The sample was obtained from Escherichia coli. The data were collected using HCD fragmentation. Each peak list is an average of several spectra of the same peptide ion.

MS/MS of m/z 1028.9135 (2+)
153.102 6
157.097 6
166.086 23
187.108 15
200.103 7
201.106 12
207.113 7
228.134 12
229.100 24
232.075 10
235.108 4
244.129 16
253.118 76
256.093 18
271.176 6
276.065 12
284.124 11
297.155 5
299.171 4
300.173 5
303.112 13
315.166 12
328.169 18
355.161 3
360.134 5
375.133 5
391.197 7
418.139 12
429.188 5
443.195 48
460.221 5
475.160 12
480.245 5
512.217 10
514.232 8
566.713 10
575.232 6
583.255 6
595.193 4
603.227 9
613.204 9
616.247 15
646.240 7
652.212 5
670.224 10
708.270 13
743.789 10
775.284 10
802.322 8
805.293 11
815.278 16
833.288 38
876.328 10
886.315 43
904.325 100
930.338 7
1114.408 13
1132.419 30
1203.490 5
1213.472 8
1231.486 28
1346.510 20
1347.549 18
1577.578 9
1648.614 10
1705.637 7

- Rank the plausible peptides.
  EEGC(cam)HGYAPMVDC(cam)AAGVSF
Confidence in the match: confident, 99%

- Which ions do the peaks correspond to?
  b8 (904.325), y2 (253.118), internal-PMVD (443.195), b8-18 (886.315), b7 (833.288), b10 (1132.419), b11 (1231.486), internal-PM (229.100), y1 (166.086), b12 (1346.510), internal-PMV (328.169), internal-GVS (244.129), b7-18 (815.278), internal-VS (187.108), b11^2 (616.247), internal-C(cam)AA (303.112), b10-18 (1114.408), internal-DC(cam)AA (418.139), internal-AGVS (315.166), internal-DC(cam) (276.065), internal-PM-28 (201.106), internal-AGV (228.134), a7 (805.293), internal-C(cam)A (232.075), b10^2 (566.713), b15 (1648.614), b6 (670.224), a8 (876.328), b14 (1577.578), b5 (613.204), internal-PMVDC(cam) (603.227), b11-18 (1213.472), y4-18 (391.197), b16 (1705.637), internal-AAG (200.103), internal-GV (157.097), b6-18 (652.212), internal-C(cam)AAG (360.134), internal-HGYA (429.188), internal-VDC(cam) (375.133), y5 (480.245), a11 (1203.490), internal-AAGV (299.171), y2-18 (235.108), b5-18 (595.193)

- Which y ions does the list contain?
  y1, y2 and y5.

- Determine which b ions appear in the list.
  b5, b6, b7, b8, b10, b11, b12, b14, b15 and b16.